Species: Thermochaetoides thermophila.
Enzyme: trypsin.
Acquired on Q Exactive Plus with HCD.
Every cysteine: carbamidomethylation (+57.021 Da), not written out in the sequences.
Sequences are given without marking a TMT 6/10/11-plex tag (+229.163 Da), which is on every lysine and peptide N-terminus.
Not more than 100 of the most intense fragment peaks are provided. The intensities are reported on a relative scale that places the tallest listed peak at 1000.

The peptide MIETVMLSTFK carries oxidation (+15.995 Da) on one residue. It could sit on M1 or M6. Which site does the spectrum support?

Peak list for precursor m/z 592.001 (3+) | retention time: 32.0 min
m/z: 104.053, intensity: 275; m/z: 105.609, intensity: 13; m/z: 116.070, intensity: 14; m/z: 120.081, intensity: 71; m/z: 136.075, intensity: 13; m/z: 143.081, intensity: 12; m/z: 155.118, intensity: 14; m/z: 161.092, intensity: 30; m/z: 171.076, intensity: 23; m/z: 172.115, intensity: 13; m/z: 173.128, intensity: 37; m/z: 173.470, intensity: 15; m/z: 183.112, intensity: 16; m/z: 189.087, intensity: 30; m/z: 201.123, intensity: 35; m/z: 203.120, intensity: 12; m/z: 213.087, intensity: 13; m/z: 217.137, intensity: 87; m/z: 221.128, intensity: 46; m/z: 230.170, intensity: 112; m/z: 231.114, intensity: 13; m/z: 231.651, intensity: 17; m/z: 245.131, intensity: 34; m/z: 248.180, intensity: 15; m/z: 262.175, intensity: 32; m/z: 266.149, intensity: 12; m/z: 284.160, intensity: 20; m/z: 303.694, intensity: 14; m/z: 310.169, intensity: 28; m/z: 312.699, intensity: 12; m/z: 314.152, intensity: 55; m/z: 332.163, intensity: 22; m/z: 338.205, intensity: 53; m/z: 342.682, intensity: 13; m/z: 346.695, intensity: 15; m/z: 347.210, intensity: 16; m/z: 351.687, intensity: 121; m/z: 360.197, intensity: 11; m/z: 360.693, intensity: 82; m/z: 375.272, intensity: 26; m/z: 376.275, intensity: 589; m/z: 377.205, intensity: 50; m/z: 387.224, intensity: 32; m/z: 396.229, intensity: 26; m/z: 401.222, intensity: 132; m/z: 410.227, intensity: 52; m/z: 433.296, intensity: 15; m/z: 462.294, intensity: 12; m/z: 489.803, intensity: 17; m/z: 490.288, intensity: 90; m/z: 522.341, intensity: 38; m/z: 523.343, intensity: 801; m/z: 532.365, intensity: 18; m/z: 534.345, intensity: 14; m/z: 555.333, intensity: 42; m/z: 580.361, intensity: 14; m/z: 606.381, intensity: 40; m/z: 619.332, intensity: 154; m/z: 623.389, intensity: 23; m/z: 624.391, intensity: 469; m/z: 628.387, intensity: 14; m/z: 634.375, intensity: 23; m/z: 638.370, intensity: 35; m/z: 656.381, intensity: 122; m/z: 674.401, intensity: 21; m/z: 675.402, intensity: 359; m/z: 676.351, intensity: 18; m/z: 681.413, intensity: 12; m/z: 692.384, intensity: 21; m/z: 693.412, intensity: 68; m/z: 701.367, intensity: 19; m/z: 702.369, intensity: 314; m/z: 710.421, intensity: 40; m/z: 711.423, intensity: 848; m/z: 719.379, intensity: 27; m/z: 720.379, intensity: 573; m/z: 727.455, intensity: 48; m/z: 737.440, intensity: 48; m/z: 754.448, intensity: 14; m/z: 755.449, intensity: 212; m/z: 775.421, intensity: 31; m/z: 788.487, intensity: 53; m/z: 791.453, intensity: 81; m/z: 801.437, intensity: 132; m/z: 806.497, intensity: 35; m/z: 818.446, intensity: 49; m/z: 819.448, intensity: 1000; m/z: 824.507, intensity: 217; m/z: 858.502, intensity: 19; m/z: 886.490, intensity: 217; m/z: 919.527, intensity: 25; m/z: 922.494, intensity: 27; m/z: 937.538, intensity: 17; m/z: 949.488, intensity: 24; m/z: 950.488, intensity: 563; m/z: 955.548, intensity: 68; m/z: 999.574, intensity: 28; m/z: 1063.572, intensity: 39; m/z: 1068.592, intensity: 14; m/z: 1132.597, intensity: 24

A modification at M1 accounts for b3 at 619.332, b4 at 720.379 and b5 at 819.448, whereas one at M6 does not. The site is M1: M(ox)IETVMLSTFK.

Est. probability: 99%
Assigned peaks: Imm-M = 104.05 | Imm-F = 120.08 | int. ST-CO = 161.09 | int. ST-H2O = 171.08 | int. TV-CO = 173.13 | int. TV-H2O = 183.11 | int. ST = 189.09 | int. TV = 201.12 | int. VM-CO = 203.12 | int. ML-CO = 217.14 | cleaved tag = 230.17 | int. VM = 231.11 | int. ML = 245.13 | y2++ = 262.18 | y3-H2O++ = 303.69 | y3++ = 312.70 | int. TVM-H2O = 314.15 | int. TVM = 332.16 | y4-H2O++ = 347.21 | y1 = 376.28 | b1 = 377.21 | a2 = 462.29 | b2 = 490.29 | y2 = 523.34 | b3-CH4SO = 555.33 | y3-H2O = 606.38 | b3 = 619.33 | y3 = 624.39 | b4-CH4SO = 656.38 | a4 = 692.38 | y4-H2O = 693.41 | b4-H2O = 702.37 | y4 = 711.42 | b4 = 720.38 | b5-CH4SO = 755.45 | a5 = 791.45 | b5-H2O = 801.44 | y5-H2O = 806.50 | b5 = 819.45 | y5 = 824.51 | b6-CH4SO = 886.49 | a6 = 922.49 | y6-H2O = 937.54 | b6 = 950.49 | y6 = 955.55 | b7-CH4SO = 999.57 | b7 = 1063.57 | b8-H2O = 1132.60